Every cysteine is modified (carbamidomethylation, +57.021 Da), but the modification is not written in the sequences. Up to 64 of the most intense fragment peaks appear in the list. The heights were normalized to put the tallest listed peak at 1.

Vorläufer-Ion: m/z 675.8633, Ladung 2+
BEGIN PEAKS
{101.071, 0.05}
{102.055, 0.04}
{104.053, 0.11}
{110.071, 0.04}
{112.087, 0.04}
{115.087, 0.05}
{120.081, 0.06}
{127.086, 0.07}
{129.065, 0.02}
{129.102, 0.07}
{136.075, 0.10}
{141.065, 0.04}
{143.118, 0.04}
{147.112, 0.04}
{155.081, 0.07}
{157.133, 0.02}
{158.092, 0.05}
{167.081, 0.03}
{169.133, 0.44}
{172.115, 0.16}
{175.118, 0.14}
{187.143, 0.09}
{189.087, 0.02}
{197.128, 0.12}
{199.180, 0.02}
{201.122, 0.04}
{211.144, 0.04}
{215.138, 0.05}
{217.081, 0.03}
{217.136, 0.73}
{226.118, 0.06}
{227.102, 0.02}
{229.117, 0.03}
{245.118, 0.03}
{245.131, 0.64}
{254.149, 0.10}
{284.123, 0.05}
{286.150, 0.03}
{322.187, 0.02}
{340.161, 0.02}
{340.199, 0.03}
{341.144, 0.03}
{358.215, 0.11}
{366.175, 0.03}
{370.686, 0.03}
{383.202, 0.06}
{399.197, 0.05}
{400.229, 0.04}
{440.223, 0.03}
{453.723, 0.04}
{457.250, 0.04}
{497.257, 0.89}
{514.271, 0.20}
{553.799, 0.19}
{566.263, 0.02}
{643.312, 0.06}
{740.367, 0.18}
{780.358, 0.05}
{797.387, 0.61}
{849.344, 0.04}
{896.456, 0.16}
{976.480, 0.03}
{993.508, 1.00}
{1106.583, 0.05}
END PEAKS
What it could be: {"MLIPVGPEGGPQR": "very strong"}
PTMs: none
Formula: C59H99N17O17S
Calculated mass: 1349.7126 Da
Error: -0.4 ppm
Bond coverage: 10 of 12
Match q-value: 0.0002
From protein: Protein-L-isoaspartate O-methyltransferase (bma-pcm-1.3, A0A0H5S6Z9)
Residues: 195-207
Protein's organism: Brugia malayi
Precursor neutral mass: 1349.712 Da
Stretches of unproven order: M1-L2, P11-Q12
Interpreted peaks: 175.118 y1, 400.229 y3, 457.250 y4, 514.271 y5, 643.312 y6, 740.367 y7, 370.686 y7^2, 797.387 y8, 399.197 y8^2, 896.456 y9, 993.508 y10, 497.257 y10^2, 1106.583 y11, 553.799 y11^2, 245.131 b2, 358.215 b3, 158.092 y1-NH3, 286.150 y2-NH3, 383.202 y3-NH3, 440.223 y4-NH3, 780.358 y8-NH3, 976.480 y10-NH3, 217.136 a2, 127.086 int(GP-CO), 155.081 int(GP), 169.133 int(PV-CO), 197.128 int(PV), 211.144 int(IP), 226.118 int(PQ), 227.102 int(PE), 254.149 int(PVG), 284.123 int(GPE), 340.161 int(GGPQ), 341.144 int(GPEG), 101.071 immonium Q, 102.055 immonium E, 104.053 immonium M, 112.087 immonium R-NH3

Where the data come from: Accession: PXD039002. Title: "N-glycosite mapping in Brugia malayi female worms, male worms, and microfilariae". The sample originates from Brugia malayi. Recorded for this sample: material: whole worms; time: adult male; treatment: PNGase F deglycosylation in 18O water; extract: total tryptic peptides (no enrichment). Cleaved with trypsin. Analysis was carried out on Q Exactive.